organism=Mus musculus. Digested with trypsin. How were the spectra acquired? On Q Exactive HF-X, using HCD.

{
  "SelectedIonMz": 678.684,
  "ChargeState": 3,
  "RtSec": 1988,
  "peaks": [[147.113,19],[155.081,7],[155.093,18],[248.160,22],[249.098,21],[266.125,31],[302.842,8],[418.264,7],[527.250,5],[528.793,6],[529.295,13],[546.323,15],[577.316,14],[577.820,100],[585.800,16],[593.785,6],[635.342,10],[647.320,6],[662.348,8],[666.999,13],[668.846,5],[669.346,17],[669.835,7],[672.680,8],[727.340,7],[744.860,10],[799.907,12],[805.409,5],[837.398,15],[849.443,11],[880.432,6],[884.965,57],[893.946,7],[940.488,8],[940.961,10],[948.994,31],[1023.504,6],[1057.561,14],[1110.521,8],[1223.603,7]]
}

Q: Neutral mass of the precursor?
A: 2033.030 Da; that is (m/z − 1.00728) times 3.

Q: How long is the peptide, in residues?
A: Its length is 18 residues.

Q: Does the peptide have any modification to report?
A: Modifications to report: none.

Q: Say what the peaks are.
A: y1 +K at 147.11; y2 +T at 248.16; y4 +GL at 418.26; y5 +Q at 546.32; y14++ at 799.91; y15++ +V at 849.44; y16++ +A at 884.97; y17++ +Q at 948.99; b2 +HQ at 266.13; b13++ at 744.86; b15++ +QG at 837.40; b16++ +L at 893.95; y5-NH3 at 529.30; y17-NH3++ at 940.49; b2-NH3 at 249.10; precursor-H2O+++ at 672.68

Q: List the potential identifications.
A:
1) HQAVQLPREGQEDQGLTK - 99%

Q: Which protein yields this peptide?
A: Polypyrimidine tract-binding protein 3 (Ptbp3, Q8BHD7), residues 403 to 420.